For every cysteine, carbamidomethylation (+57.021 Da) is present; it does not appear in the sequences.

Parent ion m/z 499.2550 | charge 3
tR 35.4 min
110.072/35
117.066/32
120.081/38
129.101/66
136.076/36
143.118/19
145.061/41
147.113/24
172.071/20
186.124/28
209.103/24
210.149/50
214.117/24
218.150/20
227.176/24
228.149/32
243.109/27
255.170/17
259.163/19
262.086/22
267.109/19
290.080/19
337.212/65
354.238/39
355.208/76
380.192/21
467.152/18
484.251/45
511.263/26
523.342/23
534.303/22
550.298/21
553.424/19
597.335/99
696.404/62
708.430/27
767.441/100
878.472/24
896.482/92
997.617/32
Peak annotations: y(1) +K 147.113, y(2) +A 218.150, y(3) +H 355.208, y(4) +E 484.251, y(5) +L 597.335, y(6) +V 696.404, y(7) +A 767.441, y(8) +E 896.482, b(2) +SG 145.061, y(1)-H2O 129.101, y(8)-H2O 878.472, a(2) 117.066, int(GN) 172.071, int(NV-CO) 186.124, int(HA) 209.103, int(NV) 214.117, int(NGA) 243.109, int(EH) 267.109, int(LEH) 380.192, H immonium 110.072
Best candidate: SGNGANVEAVLEHAK
Est. probability: 99%
Could also be: n/a
Mods: none
Precursor mass error: +0.3 ppm
Share of listed intensity explained: 61%
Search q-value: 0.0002
Stretches of unproven order: S1-G2, N3-V7

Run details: Protein digestion was performed with trypsin. The experiment used Q Exactive as its mass spectrometer.